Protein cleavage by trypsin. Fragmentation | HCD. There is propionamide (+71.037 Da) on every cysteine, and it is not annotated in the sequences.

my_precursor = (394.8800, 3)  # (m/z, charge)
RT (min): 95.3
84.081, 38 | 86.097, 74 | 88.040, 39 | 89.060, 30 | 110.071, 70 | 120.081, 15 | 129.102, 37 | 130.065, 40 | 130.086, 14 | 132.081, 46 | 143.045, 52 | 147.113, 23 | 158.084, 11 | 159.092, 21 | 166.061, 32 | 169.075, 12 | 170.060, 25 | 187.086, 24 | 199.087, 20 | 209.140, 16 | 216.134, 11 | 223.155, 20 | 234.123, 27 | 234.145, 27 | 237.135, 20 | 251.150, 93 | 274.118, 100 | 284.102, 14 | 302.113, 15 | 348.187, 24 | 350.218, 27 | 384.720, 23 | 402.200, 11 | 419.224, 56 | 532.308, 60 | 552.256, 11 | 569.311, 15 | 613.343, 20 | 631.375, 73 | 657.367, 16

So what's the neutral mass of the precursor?
M = (m/z − 1.00728) × 3 = 1181.618 Da.

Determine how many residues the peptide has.
The peptide is 10 residues long.

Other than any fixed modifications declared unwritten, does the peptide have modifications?
No modifications to list.

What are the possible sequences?
DWLHVIANSK
Match probability: 0.99

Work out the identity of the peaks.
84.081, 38 K-NH3 immonium | 86.097, 74 L/I immonium | 88.040, 39 a1+ | 89.060, 30 ? | 110.071, 70 H immonium | 120.081, 15 ? | 129.102, 37 y1-H2O+ | 130.065, 40 ? | 130.086, 14 y1-NH3+ | 132.081, 46 ? | 143.045, 52 ? | 147.113, 23 y1+ | 158.084, 11 ? | 159.092, 21 W immonium | 166.061, 32 ? | 169.075, 12 ? | 170.060, 25 ? | 187.086, 24 ? | 199.087, 20 ? | 209.140, 16 int. HV-CO | 216.134, 11 y2-H2O+ | 223.155, 20 int. LH-CO | 234.123, 27 ? | 234.145, 27 y2+ | 237.135, 20 int. HV | 251.150, 93 int. LH | 274.118, 100 a2+ | 284.102, 14 b2-H2O+ | 302.113, 15 b2+ | 348.187, 24 y3+ | 350.218, 27 int. LHV | 384.720, 23 y7++ | 402.200, 11 y4-NH3+ | 419.224, 56 y4+ | 532.308, 60 y5+ | 552.256, 11 b4+ | 569.311, 15 ? | 613.343, 20 ? | 631.375, 73 y6+ | 657.367, 16 ?

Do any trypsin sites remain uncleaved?
Missed sites: 0.

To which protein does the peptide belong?
Large ribosomal subunit protein eL22 (PANT1444_LOCUS1430, A0A7S0E0Z6, Phaeocystis antarctica), residues 94 to 103.

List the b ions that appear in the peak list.
b2 and b4.

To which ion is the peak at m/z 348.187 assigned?
At m/z 348.187: y3+, corresponding to the last 3 residues (NSK), charge 1+.